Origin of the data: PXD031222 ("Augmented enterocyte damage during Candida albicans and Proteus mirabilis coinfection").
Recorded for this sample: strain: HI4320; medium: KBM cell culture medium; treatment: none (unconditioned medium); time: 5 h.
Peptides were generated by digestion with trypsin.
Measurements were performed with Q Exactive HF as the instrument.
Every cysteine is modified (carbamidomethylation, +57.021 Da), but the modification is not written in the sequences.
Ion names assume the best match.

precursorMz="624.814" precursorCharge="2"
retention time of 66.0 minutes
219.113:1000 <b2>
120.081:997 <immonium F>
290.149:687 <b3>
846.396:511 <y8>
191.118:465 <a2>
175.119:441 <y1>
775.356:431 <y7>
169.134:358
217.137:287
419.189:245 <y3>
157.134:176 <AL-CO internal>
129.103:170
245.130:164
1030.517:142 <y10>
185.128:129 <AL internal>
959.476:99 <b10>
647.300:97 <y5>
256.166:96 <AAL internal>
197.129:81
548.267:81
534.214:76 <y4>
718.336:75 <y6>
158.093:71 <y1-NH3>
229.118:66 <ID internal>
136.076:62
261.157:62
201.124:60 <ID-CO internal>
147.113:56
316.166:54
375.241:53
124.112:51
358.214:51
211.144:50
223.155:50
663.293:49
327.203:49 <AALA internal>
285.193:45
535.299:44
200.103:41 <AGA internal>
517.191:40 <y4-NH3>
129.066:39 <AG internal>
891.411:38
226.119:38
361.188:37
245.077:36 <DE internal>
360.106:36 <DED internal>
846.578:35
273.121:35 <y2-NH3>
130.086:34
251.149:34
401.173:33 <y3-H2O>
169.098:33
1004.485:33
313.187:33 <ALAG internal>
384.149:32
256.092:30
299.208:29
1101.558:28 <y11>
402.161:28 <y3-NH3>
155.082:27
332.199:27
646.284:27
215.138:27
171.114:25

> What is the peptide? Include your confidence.
FAALAGAIDEDR 0.99
Another precursor seems to contribute: IMIDLDGTENK (2+, m/z 624.81): 147.113 y1 | 245.130 b2 | 261.157 y2 | 358.214 b3 | 548.267 y5 | 663.293 y6 | 891.411 y8 | 1004.485 y9